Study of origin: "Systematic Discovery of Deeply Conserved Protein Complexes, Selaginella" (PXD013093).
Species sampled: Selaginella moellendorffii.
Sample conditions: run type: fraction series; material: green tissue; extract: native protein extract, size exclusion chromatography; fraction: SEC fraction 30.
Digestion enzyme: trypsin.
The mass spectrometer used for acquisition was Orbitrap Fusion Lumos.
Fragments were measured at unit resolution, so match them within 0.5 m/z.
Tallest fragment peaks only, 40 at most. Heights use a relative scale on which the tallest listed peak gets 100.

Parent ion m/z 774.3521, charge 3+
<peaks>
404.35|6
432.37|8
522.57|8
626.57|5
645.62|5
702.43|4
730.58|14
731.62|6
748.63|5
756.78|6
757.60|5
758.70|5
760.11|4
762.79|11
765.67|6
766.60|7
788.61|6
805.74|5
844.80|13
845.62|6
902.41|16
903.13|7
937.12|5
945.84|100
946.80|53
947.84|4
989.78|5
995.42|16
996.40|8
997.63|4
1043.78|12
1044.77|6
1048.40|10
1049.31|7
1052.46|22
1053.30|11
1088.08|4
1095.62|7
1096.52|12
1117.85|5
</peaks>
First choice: MSNVSDLDGLMDPAAYEEHVK
Probability correct: 99%
Competing matches: nothing close
PTMs: none | Formula: C98H153N25O36S2 | Calculated mass: 2320.0351 Da | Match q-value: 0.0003 | Neutral mass: 2320.034 Da | Stretches of unproven order: L7-L10, M11-D12, P13-V20
Assignments: 432.37 [b4], 522.57 [y9 2+], 645.62 [y11 2+], 730.58 [y13 2+ or b7-NH3], 844.80 [y15 2+], 902.41 [y16 2+], 945.84 [y17 2+], 995.42 [y18 2+], 1043.78 [y9], 1044.77 [y9 13C], 1052.46 [y19 2+], 1088.08 [b20 2+], 1095.62 [y20 2+]